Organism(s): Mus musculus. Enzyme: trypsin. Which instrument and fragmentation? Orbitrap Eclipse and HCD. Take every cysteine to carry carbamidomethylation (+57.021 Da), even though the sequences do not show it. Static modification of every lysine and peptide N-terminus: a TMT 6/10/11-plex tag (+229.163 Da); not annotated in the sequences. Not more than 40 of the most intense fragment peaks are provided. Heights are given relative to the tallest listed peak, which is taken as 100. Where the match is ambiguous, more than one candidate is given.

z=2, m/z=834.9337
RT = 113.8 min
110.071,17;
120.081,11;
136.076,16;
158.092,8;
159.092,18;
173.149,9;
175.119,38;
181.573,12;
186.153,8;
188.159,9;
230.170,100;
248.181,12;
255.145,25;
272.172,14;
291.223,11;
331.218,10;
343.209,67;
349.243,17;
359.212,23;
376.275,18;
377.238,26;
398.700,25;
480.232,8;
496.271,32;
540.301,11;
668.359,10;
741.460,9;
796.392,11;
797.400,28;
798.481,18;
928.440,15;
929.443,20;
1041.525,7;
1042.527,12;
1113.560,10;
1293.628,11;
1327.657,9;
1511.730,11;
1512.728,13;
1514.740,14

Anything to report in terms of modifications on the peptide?
Negative.

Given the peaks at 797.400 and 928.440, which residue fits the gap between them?
The spacing comes out at 131.040. That corresponds to methionine (M), residue mass 131.040.

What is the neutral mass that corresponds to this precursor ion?
That works out to 1667.853 Da: (m/z − 1.00728) × 2.

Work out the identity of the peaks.
y1 (175.119) | y2 (272.172) | y3 (343.209) | b1 (377.238) | b2 (540.301) | b3 (668.359) | b4 (797.400) | b5 (928.440) | b6 (1041.525) | y1-NH3 (158.092) | y2-NH3 (255.145) | a1 (349.243) | imm(F) (120.081) | imm(Y) (136.076) | intact tag (230.170)

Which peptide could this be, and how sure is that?
FYQEMLAVDAPR (secure, 99%)

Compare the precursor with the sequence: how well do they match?
The calculated value is m/z 834.9345, and the resulting error is -0.9 ppm.